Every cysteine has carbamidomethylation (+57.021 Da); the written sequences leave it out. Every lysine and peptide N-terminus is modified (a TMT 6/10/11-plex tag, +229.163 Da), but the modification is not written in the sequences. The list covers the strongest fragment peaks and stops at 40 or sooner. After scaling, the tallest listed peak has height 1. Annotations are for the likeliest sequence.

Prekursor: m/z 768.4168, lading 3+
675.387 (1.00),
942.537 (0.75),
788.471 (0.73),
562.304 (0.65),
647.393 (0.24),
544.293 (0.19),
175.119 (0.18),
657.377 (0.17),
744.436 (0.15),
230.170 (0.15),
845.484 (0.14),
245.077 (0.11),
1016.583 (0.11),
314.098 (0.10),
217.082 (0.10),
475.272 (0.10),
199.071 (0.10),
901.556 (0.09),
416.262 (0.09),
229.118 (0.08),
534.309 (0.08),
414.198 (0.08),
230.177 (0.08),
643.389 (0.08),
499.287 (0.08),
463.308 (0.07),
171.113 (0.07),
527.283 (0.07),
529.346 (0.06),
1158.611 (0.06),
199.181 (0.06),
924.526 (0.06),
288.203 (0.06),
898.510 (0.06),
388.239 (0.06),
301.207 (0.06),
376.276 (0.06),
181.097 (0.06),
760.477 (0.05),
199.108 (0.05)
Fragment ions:
| m/z | ion |
|---|---|
| 175.119 | y1 |
| 288.203 | y2 |
| 416.262 | y3 |
| 529.346 | y4 |
| 643.389 | y5 |
| 744.436 | y6 |
| 845.484 | y7 |
| 942.537 | y8 |
| 1158.611 | y10 |
| 301.207 | b1 |
| 388.239 | b2 |
| 475.272 | b3 |
| 562.304 | b4 |
| 675.387 | b5 |
| 788.471 | b6 |
| 901.556 | b7 |
| 1016.583 | b8 |
| 924.526 | y8-18 |
| 527.283 | y9-18^2 |
| 544.293 | b4-18 |
| 657.377 | b5-18 |
| 534.309 | a4 |
| 647.393 | a5 |
| 760.477 | a6 |
| 171.113 | internal PT-28 |
| 181.097 | internal PT-18 |
| 199.071 | internal ES-18 |
| 199.108 | internal PT |
| 217.082 | internal ES |
| 229.118 | internal ID |
| 245.077 | internal DE |
| 414.198 | internal PTTN |
| 230.170 | tag ion |
Top candidate: ASSSILIDESEPTTNIQIR, 99%
Modifications: only the fixed ones | Molecular formula: C95[13C]4H168N25[15N]O36 | Monoisotopic mass: 2302.2219 Da | Mass error: +2.9 ppm | Bonds covered: 17 of 18 | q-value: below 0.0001 | From protein: NSFL1 cofactor p47 (NSFL1C, Q9UNZ2) | Neutral mass: 2302.229 Da | Residues the ladder does not order: S10-E11

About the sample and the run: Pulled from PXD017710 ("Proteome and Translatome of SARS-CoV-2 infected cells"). The analysed material came from Homo sapiens. Cleaved with trypsin. Run on Q Exactive HF, fragmented with HCD.